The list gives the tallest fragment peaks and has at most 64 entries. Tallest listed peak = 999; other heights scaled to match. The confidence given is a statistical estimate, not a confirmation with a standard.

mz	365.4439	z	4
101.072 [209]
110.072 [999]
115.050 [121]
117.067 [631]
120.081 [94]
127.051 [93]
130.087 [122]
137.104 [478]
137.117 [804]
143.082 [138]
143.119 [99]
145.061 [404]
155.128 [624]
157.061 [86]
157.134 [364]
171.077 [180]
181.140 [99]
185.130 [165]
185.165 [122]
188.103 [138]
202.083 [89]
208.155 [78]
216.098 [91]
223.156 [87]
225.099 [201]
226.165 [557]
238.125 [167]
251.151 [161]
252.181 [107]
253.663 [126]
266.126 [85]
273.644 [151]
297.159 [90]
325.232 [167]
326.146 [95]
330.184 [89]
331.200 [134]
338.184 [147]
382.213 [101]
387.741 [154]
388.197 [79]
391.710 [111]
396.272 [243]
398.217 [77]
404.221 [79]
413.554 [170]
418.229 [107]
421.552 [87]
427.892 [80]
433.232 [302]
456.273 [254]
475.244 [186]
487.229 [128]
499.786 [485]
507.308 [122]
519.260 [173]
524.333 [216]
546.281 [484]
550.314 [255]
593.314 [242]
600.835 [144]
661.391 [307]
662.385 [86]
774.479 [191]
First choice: GSNTTSHLHQAVAK(+8.01)
How sure: 99%
Other possibilities: none
Mods: a heavy SILAC label on K14
Elemental formula: C54[13C]6H99N19[15N]2O21
Monoisotopic mass: 1457.7466 Da
Error: -0.1 ppm
Bond coverage: 12 of 13
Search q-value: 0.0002
Source protein: Cytochrome b-c1 complex subunit 2, mitochondrial (UQCRC2, P22695)
Protein positions: 302-315
Taxon: Homo sapiens
Precursor neutral mass: 1457.746 Da
Order not fixed by the main ion series: G1-S2
Fragment assignments: imm. H at 110.072, y_1-H2O+ at 137.117, a_2+ at 117.067, y_1+ at 155.128, y_2+ at 226.165, y_9++ at 499.786, b_2+ at 145.061, y_6+ at 661.391, y_10++ at 550.314, y_8++ at 456.273, y_4+ at 396.272, y_5+ at 524.333, imm. Q at 101.072, internal SH at 225.099, y_7+ at 774.479, internal SHLH at 475.244, y_3+ at 325.232, internal HL at 251.151, y_7++ at 387.741, internal SHL at 338.184, y_11++ at 600.835, internal NT-CO at 188.103, y_6++ at 331.200, y_5-NH3+ at 507.308, internal TSH at 326.146, b_2-H2O+ at 127.051, internal NT at 216.098, internal SN at 202.083, internal HL-CO at 223.156, internal HQ at 266.126, y_2-H2O+ at 208.155

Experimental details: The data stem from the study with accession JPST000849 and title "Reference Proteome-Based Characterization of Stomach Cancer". Sample from Homo sapiens. Sample details: strain: SNU-16; material: cells; health: stomach cancer; fraction: fraction 6. Proteolytic enzyme: trypsin. For these measurements the instrument was Q Exactive and fragmentation was done by HCD.